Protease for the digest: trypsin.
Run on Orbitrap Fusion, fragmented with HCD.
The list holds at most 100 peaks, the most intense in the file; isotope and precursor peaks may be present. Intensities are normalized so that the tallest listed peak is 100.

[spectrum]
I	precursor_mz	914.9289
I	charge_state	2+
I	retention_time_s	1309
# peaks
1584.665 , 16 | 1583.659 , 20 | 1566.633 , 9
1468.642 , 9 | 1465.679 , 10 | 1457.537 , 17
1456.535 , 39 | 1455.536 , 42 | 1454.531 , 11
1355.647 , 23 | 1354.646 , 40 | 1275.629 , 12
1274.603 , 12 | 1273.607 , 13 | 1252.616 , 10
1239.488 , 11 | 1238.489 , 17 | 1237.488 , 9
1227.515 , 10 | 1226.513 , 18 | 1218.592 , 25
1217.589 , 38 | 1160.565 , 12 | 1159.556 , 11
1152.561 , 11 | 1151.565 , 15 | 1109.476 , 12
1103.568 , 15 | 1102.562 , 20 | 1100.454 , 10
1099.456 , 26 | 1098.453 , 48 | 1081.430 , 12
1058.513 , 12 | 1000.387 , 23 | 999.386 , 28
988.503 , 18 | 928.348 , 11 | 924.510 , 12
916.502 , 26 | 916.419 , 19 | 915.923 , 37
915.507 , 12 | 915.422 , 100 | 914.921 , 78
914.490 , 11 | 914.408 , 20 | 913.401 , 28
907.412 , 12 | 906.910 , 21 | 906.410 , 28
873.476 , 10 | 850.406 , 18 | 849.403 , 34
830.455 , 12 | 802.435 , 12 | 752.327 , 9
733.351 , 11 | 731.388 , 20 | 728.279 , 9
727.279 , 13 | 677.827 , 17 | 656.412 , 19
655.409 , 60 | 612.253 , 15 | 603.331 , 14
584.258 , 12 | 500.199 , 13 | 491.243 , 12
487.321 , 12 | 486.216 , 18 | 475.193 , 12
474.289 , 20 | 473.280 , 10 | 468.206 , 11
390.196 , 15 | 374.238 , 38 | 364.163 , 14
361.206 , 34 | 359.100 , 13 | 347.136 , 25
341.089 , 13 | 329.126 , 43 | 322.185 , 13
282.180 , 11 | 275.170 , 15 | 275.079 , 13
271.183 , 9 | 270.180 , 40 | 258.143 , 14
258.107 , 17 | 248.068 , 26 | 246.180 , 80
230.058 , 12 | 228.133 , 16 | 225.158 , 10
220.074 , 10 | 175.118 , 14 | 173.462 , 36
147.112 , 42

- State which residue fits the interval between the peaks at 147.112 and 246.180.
  The match is valine (V): gap 99.068, residue mass 99.068.

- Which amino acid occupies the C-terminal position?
  Residue: lysine (K).

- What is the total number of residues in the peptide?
  16 amino acid residues.

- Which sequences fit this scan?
  1) C[Carbamidomethyl]SVQHDSNAVQELDVK: 99%

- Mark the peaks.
  915.422 precursor++ iso1, 246.180 y_2, 914.921 precursor++, 1098.453 b_10, 329.126 b_3-H2O, 147.112 y_1, 1354.646 y_12, 1217.589 y_11, 915.923 precursor++ iso2, 361.206 y_3, 906.410 precursor-NH3++, 999.386 b_9, 248.068 b_2, 1099.456 b_10 iso1, 347.136 b_3, 1218.592 y_11 iso1, 1355.647 y_12 iso1, 1000.387 b_9 iso1, 906.910 precursor-NH3++ iso1, 1583.659 b_14, 1102.562 y_10, 474.289 y_4, 731.388 y_6, 916.419 precursor++ iso3, 1226.513 b_11, 486.216 QELD internal, 258.107 QE internal, 677.827 y_12++, 1584.665 b_14 iso1, 228.133 VQ internal, 1103.568 y_10 iso1, 612.253 b_5, 603.331 y_5, 727.279 b_6, 500.199 b_9++, 230.058 b_2-H2O, 907.412 precursor-NH3++ iso2, 830.455 y_7, 475.193 b_4, 1081.430 b_10-NH3, 584.258 a_5, 928.348 b_8, 733.351 y_13-NH3++, 1100.454 b_10 iso2, 1227.515 b_11 iso1, 220.074 a_2, 1465.679 y_13-NH3, 1566.633 b_14-NH3, 728.279 b_6 iso1, 1468.642 b_13

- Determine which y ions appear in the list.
  y1, y2, y3, y4, y5, y6, y7, y10, y11 and y12.

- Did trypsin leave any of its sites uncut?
  There are none.

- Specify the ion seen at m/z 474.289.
  m/z 474.289 is due to y_4, that is, the last 4 residues (LDVK), charge 1+.